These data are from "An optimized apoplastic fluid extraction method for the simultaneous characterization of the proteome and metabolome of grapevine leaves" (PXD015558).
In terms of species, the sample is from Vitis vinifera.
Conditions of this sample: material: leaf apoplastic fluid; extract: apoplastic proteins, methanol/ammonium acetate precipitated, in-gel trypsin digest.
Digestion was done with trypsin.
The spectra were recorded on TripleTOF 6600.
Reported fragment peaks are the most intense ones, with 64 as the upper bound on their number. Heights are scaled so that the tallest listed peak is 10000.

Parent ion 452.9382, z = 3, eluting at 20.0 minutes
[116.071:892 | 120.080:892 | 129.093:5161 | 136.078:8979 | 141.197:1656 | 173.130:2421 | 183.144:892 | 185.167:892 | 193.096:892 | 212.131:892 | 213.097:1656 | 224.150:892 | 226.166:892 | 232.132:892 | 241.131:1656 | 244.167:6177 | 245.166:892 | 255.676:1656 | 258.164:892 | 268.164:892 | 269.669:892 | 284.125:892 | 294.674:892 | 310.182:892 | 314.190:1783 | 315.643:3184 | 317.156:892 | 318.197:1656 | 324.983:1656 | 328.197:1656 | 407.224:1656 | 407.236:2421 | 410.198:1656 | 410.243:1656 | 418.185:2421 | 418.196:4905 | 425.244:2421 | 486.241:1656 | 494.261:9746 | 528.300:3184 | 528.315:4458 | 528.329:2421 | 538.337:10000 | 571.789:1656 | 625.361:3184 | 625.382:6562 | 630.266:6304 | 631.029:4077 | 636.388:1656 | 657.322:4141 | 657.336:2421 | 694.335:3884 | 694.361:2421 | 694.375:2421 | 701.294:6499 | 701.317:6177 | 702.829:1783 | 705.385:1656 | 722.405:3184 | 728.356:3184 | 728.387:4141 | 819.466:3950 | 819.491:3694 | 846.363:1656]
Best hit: KAQPLPPPPVANK (0.99)
Elemental formula: C63H105N17O16
Calculated mass: 1355.7925 Da
Error: +0.2 ppm
Bond coverage: 6 of 12
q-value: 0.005
Peptide ends: one end was not made by the enzyme
Ion assignments: 528.315 y5, 625.361 y6, 722.405 y7, 819.466 y8, 410.243 y8++, 328.197 b3, 425.244 b4, 538.337 b5, 269.669 b5++, 318.197 b6++, 705.385 y7-NH3, 310.182 b3-H2O, 407.236 b4-H2O, 268.164 internal PVA